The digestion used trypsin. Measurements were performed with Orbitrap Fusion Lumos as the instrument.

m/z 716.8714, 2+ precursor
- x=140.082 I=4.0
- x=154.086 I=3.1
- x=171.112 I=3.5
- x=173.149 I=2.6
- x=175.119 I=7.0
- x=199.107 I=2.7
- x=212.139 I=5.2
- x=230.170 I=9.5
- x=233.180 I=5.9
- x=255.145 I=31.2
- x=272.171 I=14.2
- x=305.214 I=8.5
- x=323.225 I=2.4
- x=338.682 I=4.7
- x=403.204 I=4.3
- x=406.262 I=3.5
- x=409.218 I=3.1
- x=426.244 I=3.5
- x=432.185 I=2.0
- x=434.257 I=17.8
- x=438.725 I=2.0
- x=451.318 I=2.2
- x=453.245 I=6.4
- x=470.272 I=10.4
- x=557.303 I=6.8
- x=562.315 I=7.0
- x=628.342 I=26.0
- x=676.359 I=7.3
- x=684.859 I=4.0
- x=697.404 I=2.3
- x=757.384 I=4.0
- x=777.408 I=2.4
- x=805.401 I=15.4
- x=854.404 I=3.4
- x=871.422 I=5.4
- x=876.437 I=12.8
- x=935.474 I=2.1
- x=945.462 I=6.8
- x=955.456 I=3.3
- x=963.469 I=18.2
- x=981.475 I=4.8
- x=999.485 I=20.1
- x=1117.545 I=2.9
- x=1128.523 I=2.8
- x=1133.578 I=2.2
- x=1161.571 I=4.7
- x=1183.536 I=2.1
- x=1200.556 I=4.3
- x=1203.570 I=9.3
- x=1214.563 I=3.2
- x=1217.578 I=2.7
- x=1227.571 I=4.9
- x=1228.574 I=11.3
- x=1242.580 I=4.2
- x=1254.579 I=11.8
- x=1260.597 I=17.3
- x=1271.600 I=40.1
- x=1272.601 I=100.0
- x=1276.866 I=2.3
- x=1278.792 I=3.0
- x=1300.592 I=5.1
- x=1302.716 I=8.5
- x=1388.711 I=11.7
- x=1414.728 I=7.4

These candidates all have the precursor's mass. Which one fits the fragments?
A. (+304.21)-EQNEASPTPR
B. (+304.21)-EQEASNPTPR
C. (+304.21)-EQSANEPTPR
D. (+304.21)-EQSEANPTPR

Pick A, (+304.21)-EQNEASPTPR.

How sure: 99%
Interpreted peaks: y2-NH3 (255.145), y6 (628.342), y9 (999.485), b6 (963.469), b1 (434.257), b4 (805.401), y2 (272.171), b5 (876.437), y4 (470.272), tag ion (305.214), b3 (676.359), b2 (562.315), y1 (175.119), b6-H2O (945.462), y5 (557.303), y4-NH3 (453.245), y8 (871.422), y9-H2O (981.475), b8 (1161.571), y7 (757.384), a1 (406.262), internal PT-CO (171.112), y8-NH3 (854.404), internal PT (199.107), a4 (777.408), a8 (1133.578), a6 (935.474)